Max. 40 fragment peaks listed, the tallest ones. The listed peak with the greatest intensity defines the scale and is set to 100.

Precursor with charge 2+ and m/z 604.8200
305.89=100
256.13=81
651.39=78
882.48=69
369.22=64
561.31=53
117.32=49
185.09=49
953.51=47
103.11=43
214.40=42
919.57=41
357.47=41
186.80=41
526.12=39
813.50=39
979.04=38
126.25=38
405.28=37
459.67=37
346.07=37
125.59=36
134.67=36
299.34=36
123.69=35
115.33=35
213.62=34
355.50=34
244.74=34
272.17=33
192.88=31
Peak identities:
256.13 → b3
651.39 → y6
882.48 → y9
369.22 → y3
561.31 → y12++
185.09 → b2
953.51 → y10
272.17 → y2
Peptide candidates:
1) SPAAGSSPGKPPR (99%)
Theoretical neutral mass: 1207.6309 Da; Matched intensity: 34%; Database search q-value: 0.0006; From protein: Cystatin-C (CST3, P01034); Location: 22-34; Species: Homo sapiens; Termini: one end was not made by the enzyme; Order not fixed by the main ion series: G5-S7, P8-K10, P12-R13

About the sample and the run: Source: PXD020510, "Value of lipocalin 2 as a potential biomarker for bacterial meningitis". The sample is from Homo sapiens. Recorded for this sample: material: cerebrospinal fluid. Digestion enzyme: trypsin. Spectra from Q Exactive HF.